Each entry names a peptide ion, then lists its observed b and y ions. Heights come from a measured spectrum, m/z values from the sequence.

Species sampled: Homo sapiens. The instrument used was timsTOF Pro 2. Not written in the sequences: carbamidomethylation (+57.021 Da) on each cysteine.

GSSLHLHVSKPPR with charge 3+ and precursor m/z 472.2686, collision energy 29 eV
- 272.172[583] <y2>
- 342.214[420] <y6^2+>
- 366.693[402] <b7^2+>
- 369.224[319] <y3>
- 410.743[474] <y7^2+>
- 459.743[525] <b9^2+>
- 467.285[890] <y8^2+>
- 482.236[243] <b5>
- 497.319[521] <y4>
- 535.815[644] <y9^2+>
- 572.317[398] <b11^2+>
- 584.352[999] <y5>
- 592.357[362] <y10^2+>
- 595.320[561] <b6>
- 635.873[268] <y11^2+>
- 683.420[550] <y6>
- 732.379[384] <b7>
- 820.479[634] <y7>
- 933.563[76] <y8>

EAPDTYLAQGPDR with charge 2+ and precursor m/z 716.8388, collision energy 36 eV
- 444.220[483] <y4>
- 572.279[999] <y5>
- 643.316[798] <y6>
- 756.400[315] <y7>
- 790.362[845] <b7>
- 919.463[577] <y8>
- 1143.532[771] <b11>

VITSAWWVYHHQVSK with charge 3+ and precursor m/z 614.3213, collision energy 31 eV
- 314.207[584] <b3>
- 333.213[707] <y3>
- 598.331[721] <y5>
- 685.344[771] <y10^2+>
- 720.862[753] <y11^2+>
- 735.390[652] <y6>
- 764.378[128] <y12^2+>
- 814.902[529] <y13^2+>
- 871.444[315] <y14^2+>
- 898.453[356] <y7>
- 997.521[999] <y8>
- 1183.601[342] <y9>

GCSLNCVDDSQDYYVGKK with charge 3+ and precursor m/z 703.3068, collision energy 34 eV
- 218.059[317] <b2>
- 305.091[210] <b3>
- 332.229[507] <y3>
- 418.175[84] <b4>
- 431.298[294] <y4>
- 436.729[334] <y7^2+>
- 532.218[195] <b5>
- 544.275[317] <y9^2+>
- 594.361[687] <y5>
- 601.788[247] <y10^2+>
- 659.302[272] <y11^2+>
- 692.249[109] <b6>
- 708.836[292] <y12^2+>
- 757.424[999] <y6>
- 788.851[591] <y13^2+>
- 791.317[178] <b7>
- 845.872[744] <y14^2+>
- 872.451[178] <y7>
- 902.415[213] <y15^2+>
- 945.931[992] <y16^2+>
- 1000.510[126] <y8>
- 1021.371[240] <b9>
- 1087.542[153] <y9>
- 1202.569[176] <y10>
- 1317.596[297] <y11>
- 1416.664[92] <y12>

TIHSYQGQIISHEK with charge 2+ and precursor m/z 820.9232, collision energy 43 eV
- 352.198[999] <b3>
- 439.230[98] <b4>
- 500.246[958] <y4>
- 602.293[347] <b5>
- 613.330[396] <y5>
- 726.414[339] <y6>
- 730.352[334] <b6>
- 854.473[241] <y7>
- 911.495[506] <y8>
- 915.432[396] <b8>
- 1039.553[334] <y9>
- 1202.616[216] <y10>
- 1289.648[322] <y11>
- 1426.707[440] <y12>

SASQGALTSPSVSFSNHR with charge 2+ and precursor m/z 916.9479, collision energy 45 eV
- 502.226[567] <b6>
- 615.310[302] <b7>
- 660.321[999] <y5>
- 1030.506[401] <y9>
- 1459.729[351] <y14>

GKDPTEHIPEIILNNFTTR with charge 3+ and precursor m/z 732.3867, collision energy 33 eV
- 301.151[421] <b3>
- 377.214[513] <y3>
- 398.203[465] <b4>
- 433.230[209] <y7^2+>
- 524.283[456] <y4>
- 552.770[243] <b10^2+>
- 609.312[704] <b11^2+>
- 638.326[530] <y5>
- 659.362[491] <y11^2+>
- 665.854[452] <b12^2+>
- 722.396[126] <b13^2+>
- 752.369[773] <y6>
- 765.353[217] <b7>
- 865.453[999] <y7>
- 878.437[625] <b8>
- 948.005[417] <y16^2+>
- 960.497[152] <b17^2+>
- 978.537[513] <y8>
- 1005.518[395] <y17^2+>
- 1091.621[235] <y9>
- 1220.663[82] <y10>
- 1317.716[161] <y11>
- 1330.700[278] <b12>
- 1443.784[330] <b13>

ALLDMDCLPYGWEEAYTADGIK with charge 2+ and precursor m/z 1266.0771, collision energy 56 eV
- 503.282[956] <y5>
- 659.307[934] <b6>
- 767.393[489] <y7>
- 819.338[966] <b7>
- 838.430[771] <y8>
- 932.422[999] <b8>
- 967.473[521] <y9>

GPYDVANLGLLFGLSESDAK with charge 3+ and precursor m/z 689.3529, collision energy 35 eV
- 333.177[346] <y3>
- 420.209[999] <y4>
- 433.172[211] <b4>
- 532.240[219] <b5>
- 549.251[346] <y5>
- 603.277[192] <b6>
- 636.284[357] <y6>
- 717.320[607] <b7>
- 749.368[215] <y7>
- 806.389[776] <y8>
- 830.404[419] <b8>
- 887.426[69] <b9>
- 953.457[330] <y9>
- 1000.510[269] <b10>
- 1066.542[173] <y10>

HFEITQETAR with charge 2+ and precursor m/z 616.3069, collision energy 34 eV
- 285.135[380] <b2>
- 347.204[454] <y3>
- 414.177[408] <b3>
- 476.246[383] <y4>
- 527.261[658] <b4>
- 604.305[366] <y5>
- 628.309[443] <b5>
- 705.353[802] <y6>
- 756.367[289] <b6>
- 818.437[999] <y7>
- 947.479[686] <y8>
- 1094.548[622] <y9>

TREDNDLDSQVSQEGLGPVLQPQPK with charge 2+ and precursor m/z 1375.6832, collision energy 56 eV
- 469.277[999] <y4>
- 502.226[495] <b4>
- 616.269[350] <b5>
- 731.295[555] <b6>
- 844.380[452] <b7>
- 906.541[871] <y8>
- 959.406[828] <b8>
- 963.562[726] <y9>
- 1273.566[256] <b11>